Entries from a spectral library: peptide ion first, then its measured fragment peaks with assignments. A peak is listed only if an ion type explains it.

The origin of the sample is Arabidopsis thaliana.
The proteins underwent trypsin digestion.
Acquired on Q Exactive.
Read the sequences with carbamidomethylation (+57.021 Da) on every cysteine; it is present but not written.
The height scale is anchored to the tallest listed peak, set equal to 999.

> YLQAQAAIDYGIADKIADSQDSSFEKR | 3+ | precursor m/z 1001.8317
Peak: 476.252 / 53 = b4
Peak: 587.286 / 20 = b5-NH3
Peak: 604.313 / 16 = b5
Peak: 648.339 / 18 = y5-H2O
Peak: 675.351 / 22 = b6
Peak: 753.395 / 125 = y6
Peak: 755.887 / 37 = y13²⁺
Peak: 848.918 / 51 = y15²⁺
Peak: 868.423 / 35 = y7
Peak: 933.963 / 111 = y17²⁺
Peak: 996.480 / 38 = y8
Peak: 1015.498 / 371 = y18²⁺
Peak: 1064.493 / 25 = y19-NH3²⁺
Peak: 1073.011 / 410 = y19²⁺
Peak: 1083.509 / 355 = y9
Peak: 1129.554 / 458 = y20²⁺
Peak: 1165.073 / 753 = y21²⁺
Peak: 1198.548 / 194 = y10
Peak: 1200.588 / 943 = y22²⁺
Peak: 1256.113 / 409 = y23-NH3²⁺
Peak: 1264.616 / 492 = y23²⁺
Peak: 1269.577 / 374 = y11
Peak: 1291.638 / 52 = y24-NH3²⁺
Peak: 1300.136 / 999 = y24²⁺
Peak: 1355.665 / 231 = y25-NH3²⁺
Peak: 1364.167 / 240 = y25²⁺
Peak: 1382.652 / 226 = y12
Peak: 1510.746 / 203 = y13
Peak: 1625.775 / 131 = y14
Peak: 1696.826 / 279 = y15
Peak: 2145.006 / 169 = y19
Probability correct: 99%

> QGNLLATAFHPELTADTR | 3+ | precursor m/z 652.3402
Peak: 396.192 / 124 = b4-NH3
Peak: 451.732 / 56 = y8²⁺
Peak: 509.272 / 39 = b5-NH3
Peak: 520.260 / 117 = y9²⁺
Peak: 563.283 / 53 = y5
Peak: 579.326 / 26 = b6-H2O
Peak: 593.800 / 23 = y10²⁺
Peak: 627.298 / 45 = internal PELTAD
Peak: 629.314 / 50 = y11²⁺
Peak: 646.341 / 131 = prec-H2O³⁺
Peak: 676.365 / 88 = y6
Peak: 679.836 / 140 = y12²⁺
Peak: 706.353 / 36 = y13-H2O²⁺
Peak: 715.363 / 258 = y13²⁺
Peak: 751.408 / 55 = b8-H2O
Peak: 771.907 / 217 = y14²⁺
Peak: 805.406 / 68 = y7
Peak: 885.455 / 72 = y16²⁺
Peak: 898.473 / 77 = b9-H2O
Peak: 902.460 / 999 = y8
Peak: 1039.518 / 200 = y9
Peak: 1186.586 / 54 = y10
Probability correct: 99%